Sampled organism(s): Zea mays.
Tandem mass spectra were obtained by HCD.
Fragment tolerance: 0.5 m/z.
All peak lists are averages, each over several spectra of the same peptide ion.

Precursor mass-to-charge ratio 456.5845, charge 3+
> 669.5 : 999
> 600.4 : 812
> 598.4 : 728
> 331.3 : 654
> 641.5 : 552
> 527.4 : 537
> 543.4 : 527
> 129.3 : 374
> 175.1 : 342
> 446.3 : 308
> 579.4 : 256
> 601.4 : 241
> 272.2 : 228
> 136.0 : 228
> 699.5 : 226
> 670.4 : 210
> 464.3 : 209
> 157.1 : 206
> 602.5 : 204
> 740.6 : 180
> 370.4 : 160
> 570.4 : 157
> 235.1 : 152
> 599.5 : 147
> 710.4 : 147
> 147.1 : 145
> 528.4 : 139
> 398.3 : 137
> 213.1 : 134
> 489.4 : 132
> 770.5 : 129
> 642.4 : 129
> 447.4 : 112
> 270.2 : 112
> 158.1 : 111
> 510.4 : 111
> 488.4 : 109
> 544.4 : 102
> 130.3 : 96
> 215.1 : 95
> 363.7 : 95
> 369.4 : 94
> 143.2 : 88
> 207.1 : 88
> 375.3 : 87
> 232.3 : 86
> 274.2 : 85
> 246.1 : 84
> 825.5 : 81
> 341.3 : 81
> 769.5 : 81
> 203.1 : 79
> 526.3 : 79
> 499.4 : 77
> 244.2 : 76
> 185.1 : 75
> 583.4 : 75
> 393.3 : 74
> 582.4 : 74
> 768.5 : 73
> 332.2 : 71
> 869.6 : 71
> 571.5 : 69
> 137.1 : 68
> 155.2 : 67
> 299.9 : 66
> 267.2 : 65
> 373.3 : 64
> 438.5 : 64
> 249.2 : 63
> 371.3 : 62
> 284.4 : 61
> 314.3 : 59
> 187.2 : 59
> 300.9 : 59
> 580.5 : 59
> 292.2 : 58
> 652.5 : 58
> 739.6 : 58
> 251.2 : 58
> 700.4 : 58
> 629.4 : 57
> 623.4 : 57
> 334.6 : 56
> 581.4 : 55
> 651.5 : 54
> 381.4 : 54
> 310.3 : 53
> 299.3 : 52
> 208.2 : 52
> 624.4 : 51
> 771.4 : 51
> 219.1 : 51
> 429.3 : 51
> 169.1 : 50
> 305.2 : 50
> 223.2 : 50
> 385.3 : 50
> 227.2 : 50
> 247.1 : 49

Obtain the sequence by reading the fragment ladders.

The precursor ion at m/z 456.5845 carries charge 3+, so its neutral mass is 1366.732 Da.

y series from the C-terminal end, starting value H2O + H+ (19.018):
y1 175.1: +156.1 = R
y2 232.3: +57.2 = G
y3 331.3: +99.0 = V
y4 446.3: +115.0 = D
y5 543.4: +97.1 = P
y6 600.4: +57.0 = G
y7 699.5: +99.1 = V
y8 770.5: +71.0 = A
Final y -> MH+: 597.2 = an unassigned stretch

b ladder as read from the N-terminus, with a proton (1.007) as the base:
b 299.3: +298.3 = an unassigned stretch
b 398.3: +99.0 = V
b 527.4: +129.1 = E
b 598.4: +71.0 = A
b 669.5: +71.1 = A
b 768.5: +99.0 = V
b 825.5: +57.0 = G

These singly charged ions give only part of the sequence: [298.3]VEAAVGPDVGR.

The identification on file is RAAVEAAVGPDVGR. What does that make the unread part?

RAA accounts for the 298.3 gap (calc. 298.175).
The whole peptide comes to 1366.732 Da, against 1366.732 measured.

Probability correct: 0.99
Interpreted peaks:
129.3 → a1
175.1 → y1
232.3 → y2
272.2 → y5++
299.3 → b3
314.3 → y3-NH3
331.3 → y3
370.4 → a4
398.3 → b4
446.3 → y4
447.4 → y4 isotope
510.4 → b5-NH3 or b11-H2O++
527.4 → b5
528.4 → b5 isotope
543.4 → y5
544.4 → y5 isotope
570.4 → a6
582.4 → y6-H2O
598.4 → b6
599.5 → b6 isotope
600.4 → y6
601.4 → y6 isotope
669.5 → b7
670.4 → b7 isotope
699.5 → y7
700.4 → y7 isotope
768.5 → b8
770.5 → y8
771.4 → y8 isotope
825.5 → b9